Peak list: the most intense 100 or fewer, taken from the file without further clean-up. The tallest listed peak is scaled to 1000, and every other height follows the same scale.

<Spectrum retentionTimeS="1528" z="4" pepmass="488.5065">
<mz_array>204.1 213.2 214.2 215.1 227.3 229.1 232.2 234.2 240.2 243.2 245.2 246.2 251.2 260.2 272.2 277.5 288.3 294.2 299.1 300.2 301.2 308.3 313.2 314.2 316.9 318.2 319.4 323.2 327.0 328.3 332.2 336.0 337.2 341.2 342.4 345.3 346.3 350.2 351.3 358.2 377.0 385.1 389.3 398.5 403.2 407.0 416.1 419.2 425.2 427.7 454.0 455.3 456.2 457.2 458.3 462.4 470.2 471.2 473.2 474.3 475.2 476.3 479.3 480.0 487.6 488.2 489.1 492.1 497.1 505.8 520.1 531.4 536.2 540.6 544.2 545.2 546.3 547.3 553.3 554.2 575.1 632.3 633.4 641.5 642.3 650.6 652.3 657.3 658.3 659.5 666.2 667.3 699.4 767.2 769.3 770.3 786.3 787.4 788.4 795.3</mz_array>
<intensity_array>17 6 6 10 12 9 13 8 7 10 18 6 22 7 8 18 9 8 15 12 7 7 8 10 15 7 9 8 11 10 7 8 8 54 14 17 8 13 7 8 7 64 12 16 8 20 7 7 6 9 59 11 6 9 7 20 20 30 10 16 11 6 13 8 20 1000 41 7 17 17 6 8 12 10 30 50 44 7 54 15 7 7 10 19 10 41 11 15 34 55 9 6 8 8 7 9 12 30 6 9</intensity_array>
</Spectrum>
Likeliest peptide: KMGVHIEQSSSDVVIHGK - confident, 99%
Elemental formula: C83H139N25O27S
Calculated mass: 1949.9993 Da
Intensity explained: 10%
Bonds covered: 9 of 17
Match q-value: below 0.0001
Protein match: 3-phosphoshikimate 1-carboxyvinyltransferase (aroA, P20691)
Taxon: Bacillus subtilis
Observed mass: 1949.997 Da
Order taken from the database: K1-M2, G3-V4, H5-I6, Q8-S9, S10-D12, G17-K18
Explained peaks: y2 204.1, b2 260.2, y3 341.2, b4 416.1, y4 454.0, y9(2+) 471.2, b12(2+) 650.6, y6 652.3, b6 666.2, b7 795.3

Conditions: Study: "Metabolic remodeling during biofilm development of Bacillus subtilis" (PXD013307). In terms of species, the sample is from Bacillus subtilis subsp. subtilis NCIB 3610 = ATCC 6051 = DSM 10. Experimental condition: strain: NCIB 3610; material: pellicle biofilm cells; time: 32 h. Digest: trypsin. These are HCD spectra. Fragment m/z values are accurate only to about 0.5.